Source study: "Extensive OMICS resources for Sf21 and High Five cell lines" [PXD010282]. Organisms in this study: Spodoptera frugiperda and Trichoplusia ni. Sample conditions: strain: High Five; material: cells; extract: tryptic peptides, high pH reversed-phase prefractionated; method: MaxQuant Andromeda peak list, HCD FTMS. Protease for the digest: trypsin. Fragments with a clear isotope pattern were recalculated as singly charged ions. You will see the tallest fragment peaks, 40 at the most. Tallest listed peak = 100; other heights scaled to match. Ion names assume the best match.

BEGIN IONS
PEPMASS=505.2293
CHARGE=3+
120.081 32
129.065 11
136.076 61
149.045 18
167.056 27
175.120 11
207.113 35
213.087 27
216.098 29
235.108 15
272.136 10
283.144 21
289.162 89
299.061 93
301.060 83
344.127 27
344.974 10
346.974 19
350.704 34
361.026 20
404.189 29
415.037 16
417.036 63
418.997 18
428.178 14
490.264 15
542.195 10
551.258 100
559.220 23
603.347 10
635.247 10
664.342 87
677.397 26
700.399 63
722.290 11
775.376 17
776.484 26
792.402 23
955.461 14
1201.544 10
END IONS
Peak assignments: 175.120 y1+ +R; 289.162 y2+ +N; 404.189 y3+ +D; 551.258 y4+ +F; 664.342 y5+ +L; 792.402 y6+ +Q; 955.461 y7+ +Y; 1201.544 y9+ +DM; 216.098 b2+ +TN; 428.178 b4+ +PD; 559.220 b5+ +M; 722.290 b6+ +Y; 272.136 y2-NH3+; 775.376 y6-NH3+; 542.195 b5-NH3+; 213.087 int PD; 344.127 int PDM; 635.247 int PDMYQ; 120.081 immonium F; 136.076 immonium Y
First choice: TNPDMYQLFDNR
Conf.: 0.99
Modified residues: none | Molecular formula: C65H96N18O22S | Calculated monoisotopic mass: 1512.6667 Da | Mass error: -0.4 ppm | Share of listed intensity explained: 50% | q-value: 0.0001 | Order not shown by the fragments: T1-N2